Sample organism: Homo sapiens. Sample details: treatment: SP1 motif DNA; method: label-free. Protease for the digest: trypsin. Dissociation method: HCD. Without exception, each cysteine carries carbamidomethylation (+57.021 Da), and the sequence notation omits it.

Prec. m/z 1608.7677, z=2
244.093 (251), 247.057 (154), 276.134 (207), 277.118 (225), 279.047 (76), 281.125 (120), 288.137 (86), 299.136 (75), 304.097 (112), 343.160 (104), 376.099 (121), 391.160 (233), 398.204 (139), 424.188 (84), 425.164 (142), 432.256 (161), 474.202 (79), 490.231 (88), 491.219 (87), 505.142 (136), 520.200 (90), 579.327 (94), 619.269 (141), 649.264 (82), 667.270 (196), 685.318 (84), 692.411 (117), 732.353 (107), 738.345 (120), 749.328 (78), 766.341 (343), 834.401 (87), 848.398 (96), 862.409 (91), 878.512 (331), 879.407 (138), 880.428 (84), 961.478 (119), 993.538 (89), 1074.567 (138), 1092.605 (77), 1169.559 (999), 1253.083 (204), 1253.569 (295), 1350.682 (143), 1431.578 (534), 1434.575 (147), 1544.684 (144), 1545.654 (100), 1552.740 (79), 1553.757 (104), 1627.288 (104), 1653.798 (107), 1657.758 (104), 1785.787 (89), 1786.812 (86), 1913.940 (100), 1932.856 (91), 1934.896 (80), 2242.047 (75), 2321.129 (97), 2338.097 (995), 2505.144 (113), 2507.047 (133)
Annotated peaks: y(4) = 432.256, y(5) +F = 579.327, y(6) +L = 692.411, y(8) +SV = 878.512, y(9) +D = 993.538, y(10) +V = 1092.605, y(12) +EE = 1350.682, y(14) +SD = 1552.740, y(15) +T = 1653.798, y(17) +FL = 1913.940, y(21) = 2338.097, y(21)^2 = 1169.559, b(2) +FE = 277.118, b(3) +F = 424.188, b(5) +QD = 667.270, b(6) +V = 766.341, b(5)-H2O = 649.264, b(7)-NH3 = 862.409, a(6) = 738.345, int QD = 244.093, int FQ = 276.134, int QDV = 343.160, int FQD = 391.160, int PPDD = 425.164, int FQDV = 490.231, int EFQD = 520.200, int PPDDFL = 685.318
Best candidate: FEFQDVIPPDDFLTSDEEVDSVLFGSLR, probability 99%
Chemical formula: C146H214N32O50
Theoretical neutral mass: 3215.5187 Da
Error: +0.7 ppm
Bond coverage: 15 of 27
Neutral mass: 3215.521 Da
Residues the ladder does not order: F1-E2, Q4-D5, P8-D11, F12-L13, S15-D16, S21-V22, G25-R28